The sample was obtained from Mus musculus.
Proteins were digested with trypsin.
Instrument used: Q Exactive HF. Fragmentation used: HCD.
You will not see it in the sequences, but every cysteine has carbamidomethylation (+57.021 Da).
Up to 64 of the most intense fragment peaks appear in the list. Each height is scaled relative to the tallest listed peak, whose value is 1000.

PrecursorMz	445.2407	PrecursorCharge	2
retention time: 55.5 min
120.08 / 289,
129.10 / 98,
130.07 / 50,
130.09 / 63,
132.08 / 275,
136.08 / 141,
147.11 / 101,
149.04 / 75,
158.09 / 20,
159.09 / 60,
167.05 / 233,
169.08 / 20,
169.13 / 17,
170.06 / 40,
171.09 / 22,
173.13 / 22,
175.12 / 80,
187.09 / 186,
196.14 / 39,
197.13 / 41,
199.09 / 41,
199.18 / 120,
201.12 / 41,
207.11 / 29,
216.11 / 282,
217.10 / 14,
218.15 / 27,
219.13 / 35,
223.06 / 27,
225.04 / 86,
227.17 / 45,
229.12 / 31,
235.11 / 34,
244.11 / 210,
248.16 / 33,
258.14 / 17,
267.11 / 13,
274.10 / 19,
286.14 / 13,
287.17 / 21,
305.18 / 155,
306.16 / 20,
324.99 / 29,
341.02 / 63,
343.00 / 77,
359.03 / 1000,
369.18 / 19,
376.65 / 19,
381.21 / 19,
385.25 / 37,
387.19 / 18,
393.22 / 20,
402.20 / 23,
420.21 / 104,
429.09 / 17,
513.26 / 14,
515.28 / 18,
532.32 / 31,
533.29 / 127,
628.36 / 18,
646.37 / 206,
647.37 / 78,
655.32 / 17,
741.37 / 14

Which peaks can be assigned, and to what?
147.11,y(1)
248.16,y(2)
305.18,y(3)
420.21,y(4)
533.29,y(5)
646.37,y(6)
244.11,b(2)
129.10,y(1)-H2O
130.09,y(1)-NH3
287.17,y(3)-H2O
402.20,y(4)-H2O
515.28,y(5)-H2O
258.14,y(5)-H2O 2+
628.36,y(6)-H2O
216.11,a(2)
274.10,internal DGT
286.14,internal LDG
387.19,internal LDGT
159.09,imm W

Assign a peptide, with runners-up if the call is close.
1. GWLLDGTK - 99%

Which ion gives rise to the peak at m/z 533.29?
The ion y(5) gives the peak at m/z 533.29; it corresponds to the last 5 residues (LDGTK), charge 1+.

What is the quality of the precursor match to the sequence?
Compared with the calculated m/z (445.2425), the error amounts to -4.1 ppm.

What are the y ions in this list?
y1, y2, y3, y4, y5 and y6.